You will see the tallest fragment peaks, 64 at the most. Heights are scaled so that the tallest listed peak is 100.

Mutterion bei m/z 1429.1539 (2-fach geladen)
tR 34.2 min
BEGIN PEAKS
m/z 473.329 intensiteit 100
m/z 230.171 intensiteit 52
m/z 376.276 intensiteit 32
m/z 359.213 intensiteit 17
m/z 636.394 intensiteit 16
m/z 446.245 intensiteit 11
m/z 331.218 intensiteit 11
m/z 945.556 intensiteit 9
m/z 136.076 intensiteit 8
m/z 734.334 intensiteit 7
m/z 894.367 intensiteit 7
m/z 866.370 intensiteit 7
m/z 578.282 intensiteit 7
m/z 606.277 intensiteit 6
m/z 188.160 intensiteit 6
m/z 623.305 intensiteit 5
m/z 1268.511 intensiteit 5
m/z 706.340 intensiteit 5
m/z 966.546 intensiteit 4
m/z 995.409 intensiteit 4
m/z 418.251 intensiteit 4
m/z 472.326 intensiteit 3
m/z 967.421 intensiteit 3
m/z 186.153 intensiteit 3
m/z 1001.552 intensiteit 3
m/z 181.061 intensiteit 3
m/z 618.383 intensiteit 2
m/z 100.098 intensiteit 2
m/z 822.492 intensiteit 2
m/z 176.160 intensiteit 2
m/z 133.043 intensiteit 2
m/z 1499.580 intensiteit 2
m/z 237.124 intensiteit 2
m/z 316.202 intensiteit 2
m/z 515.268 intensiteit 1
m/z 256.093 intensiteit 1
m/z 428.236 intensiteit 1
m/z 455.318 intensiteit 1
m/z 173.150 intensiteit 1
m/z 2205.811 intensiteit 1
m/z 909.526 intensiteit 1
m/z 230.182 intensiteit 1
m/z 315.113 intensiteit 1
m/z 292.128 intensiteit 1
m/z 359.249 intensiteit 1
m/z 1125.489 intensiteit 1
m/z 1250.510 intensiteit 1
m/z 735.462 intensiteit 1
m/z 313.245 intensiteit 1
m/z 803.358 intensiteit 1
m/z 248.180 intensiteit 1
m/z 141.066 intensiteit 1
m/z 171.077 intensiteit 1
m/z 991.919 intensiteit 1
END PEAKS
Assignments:
m/z 133.04: imm C(cam)
m/z 136.08: imm Y
m/z 230.17: intact tag
m/z 292.13: YQ internal
m/z 331.22: a1
m/z 359.21: b1
m/z 359.25: y1-NH3
m/z 376.28: y1
m/z 418.25: a2
m/z 428.24: b2-H2O
m/z 446.25: b2
m/z 455.32: y2-H2O
m/z 473.33: y2
m/z 578.28: a3
m/z 606.28: b3
m/z 618.38: y3-H2O
m/z 636.39: y3
m/z 706.34: a4
m/z 734.33: b4
m/z 735.46: y4
m/z 822.49: y5
m/z 866.37: a5
m/z 894.37: b5
m/z 909.53: y6
m/z 966.55: y7
m/z 967.42: a6
m/z 995.41: b6
m/z 1250.51: b9-H2O
m/z 1268.51: b9
m/z 1499.58: b11
Candidate peptides:
#1 [TMT6plex]-ESC[Carbamidomethyl]QC[Carbamidomethyl]TGTDC[Carbamidomethyl]ATYQGSSVYPK[TMT6plex] (0.99)
Theoretical neutral mass: 2856.2770 Da
Precursor error: +5.7 ppm
Explained intensity: 86%
Protein: Tetraspanin-8 (Tspan8, Q8R3G9)
Protein positions: 170-190
Measured neutral mass: 2856.293 Da
Order not shown by the fragments: G7-D9, C10-A11, T12-Q14

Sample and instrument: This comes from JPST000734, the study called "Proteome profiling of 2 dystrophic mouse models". Sample species: Mus musculus. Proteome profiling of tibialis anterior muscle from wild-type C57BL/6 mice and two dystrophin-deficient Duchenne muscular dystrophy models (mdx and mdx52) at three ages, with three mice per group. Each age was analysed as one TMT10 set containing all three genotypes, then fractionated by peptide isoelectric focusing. The sample: strain: C57BL/6 background; material: tibialis anterior muscle; health: mixed: healthy and Duchenne muscular dystrophy models; multiplexed genotypes: wild type, mdx, mdx52 (3 mice each); fraction: IEF fraction 33. The proteins had been digested by trypsin. The peptide ions were fragmented by HCD; the mass spectrometer was Q Exactive.